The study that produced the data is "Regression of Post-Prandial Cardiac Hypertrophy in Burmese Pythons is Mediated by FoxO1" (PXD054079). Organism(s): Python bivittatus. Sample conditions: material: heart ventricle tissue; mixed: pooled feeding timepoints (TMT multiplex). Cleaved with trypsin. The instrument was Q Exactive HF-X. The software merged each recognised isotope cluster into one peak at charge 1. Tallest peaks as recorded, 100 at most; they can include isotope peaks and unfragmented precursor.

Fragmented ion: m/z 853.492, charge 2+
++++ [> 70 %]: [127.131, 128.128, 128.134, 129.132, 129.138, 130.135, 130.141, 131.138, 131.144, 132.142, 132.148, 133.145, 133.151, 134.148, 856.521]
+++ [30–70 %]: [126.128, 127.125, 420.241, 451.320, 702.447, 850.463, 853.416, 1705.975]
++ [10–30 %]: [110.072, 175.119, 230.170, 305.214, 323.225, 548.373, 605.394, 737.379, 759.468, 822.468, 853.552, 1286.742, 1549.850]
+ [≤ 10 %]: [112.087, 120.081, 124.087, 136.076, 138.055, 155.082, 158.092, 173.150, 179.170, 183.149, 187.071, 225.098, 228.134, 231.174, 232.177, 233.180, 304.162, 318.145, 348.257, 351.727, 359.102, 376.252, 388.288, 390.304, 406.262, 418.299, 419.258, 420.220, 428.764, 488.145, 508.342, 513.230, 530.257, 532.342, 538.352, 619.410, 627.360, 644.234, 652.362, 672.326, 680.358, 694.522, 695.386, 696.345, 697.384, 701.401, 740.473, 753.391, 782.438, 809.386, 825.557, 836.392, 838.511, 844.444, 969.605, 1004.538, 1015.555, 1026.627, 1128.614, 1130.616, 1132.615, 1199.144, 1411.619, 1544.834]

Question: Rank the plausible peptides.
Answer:
  (+304.21)-DPYGLPGPPGK(+304.21) (prob. 99%)

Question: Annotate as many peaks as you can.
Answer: 134.148 -> tag reporter, 856.521 -> y6, 131.138 -> tag reporter, 128.128 -> tag reporter, 129.132 -> tag reporter, 128.134 -> tag reporter, 129.138 -> tag reporter, 133.145 -> tag reporter, 130.135 -> tag reporter, 132.148 -> tag reporter, 133.151 -> tag reporter, 130.141 -> tag reporter, 131.144 -> tag reporter, 132.142 -> tag reporter, 127.131 -> tag reporter, 127.125 -> tag reporter, 126.128 -> tag reporter, 420.241 -> b1, 702.447 -> y4, 850.463 -> b5, 1705.975 -> precursor, 451.320 -> y1, 737.379 -> b4, 305.214 -> tag ion, 822.468 -> a5, 1286.742 -> y10, 605.394 -> y3, 759.468 -> y5, 1004.538 -> b7, 136.076 -> imm Y, 680.358 -> b3, 428.764 -> y6++, 508.342 -> y2, 155.082 -> int PG, 652.362 -> a3, 1026.627 -> y8, 969.605 -> y7, 318.145 -> int PYG

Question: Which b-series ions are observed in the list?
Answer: b1, b3, b4, b5 and b7.

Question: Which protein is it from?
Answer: Titin (TTN, A0A9F5I8Y1), residues 14890 to 14900.

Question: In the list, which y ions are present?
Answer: y1, y2, y3, y4, y5, y6, y7, y8 and y10.

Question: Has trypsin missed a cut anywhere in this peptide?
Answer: None were missed.